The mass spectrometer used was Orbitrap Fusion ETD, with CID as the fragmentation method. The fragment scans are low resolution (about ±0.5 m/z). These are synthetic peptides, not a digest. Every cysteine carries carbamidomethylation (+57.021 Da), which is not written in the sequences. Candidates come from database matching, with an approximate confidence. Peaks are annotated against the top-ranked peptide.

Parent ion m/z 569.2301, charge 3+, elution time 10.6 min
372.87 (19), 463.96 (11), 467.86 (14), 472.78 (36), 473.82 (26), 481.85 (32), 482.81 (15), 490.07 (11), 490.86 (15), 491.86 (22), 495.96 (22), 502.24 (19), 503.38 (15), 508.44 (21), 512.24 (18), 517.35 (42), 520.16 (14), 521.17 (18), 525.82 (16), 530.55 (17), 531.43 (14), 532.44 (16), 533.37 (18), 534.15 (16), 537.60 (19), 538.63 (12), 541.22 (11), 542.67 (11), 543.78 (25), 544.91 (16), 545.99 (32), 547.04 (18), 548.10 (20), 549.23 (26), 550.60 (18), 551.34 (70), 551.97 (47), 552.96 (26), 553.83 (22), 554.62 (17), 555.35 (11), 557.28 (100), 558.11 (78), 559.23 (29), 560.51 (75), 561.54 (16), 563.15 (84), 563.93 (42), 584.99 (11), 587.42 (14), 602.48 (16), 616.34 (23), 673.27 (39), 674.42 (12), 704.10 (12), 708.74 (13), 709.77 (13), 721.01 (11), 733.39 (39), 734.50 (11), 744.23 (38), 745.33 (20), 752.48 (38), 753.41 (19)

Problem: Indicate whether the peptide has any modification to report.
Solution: Yes, the peptide bears oxidation on M5.

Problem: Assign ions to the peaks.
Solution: 502.24 y5; 616.34 y7; 673.27 y8; 744.23 y9; 472.78 y11^2+; 584.99 y13^2+; 752.48 y16^2+; 481.85 b9^2+; 517.35 b10^2+; 545.99 b11^2+; 541.22 y12^2+ or y6-H2O; 674.42 y8 13C; 745.33 y9 13C

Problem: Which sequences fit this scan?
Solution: DSSTM[Oxidation]SHTVAGGGSGDHS
Confidence in the match: very strong, 99%

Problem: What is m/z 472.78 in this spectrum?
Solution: The signal at m/z 472.78 is annotated y11^2+: the last 11 residues (TVAGGGSGDHS), charge 2+.

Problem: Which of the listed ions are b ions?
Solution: b9, b10 and b11.

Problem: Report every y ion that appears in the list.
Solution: y5, y7, y8, y9, y11, y13 and y16.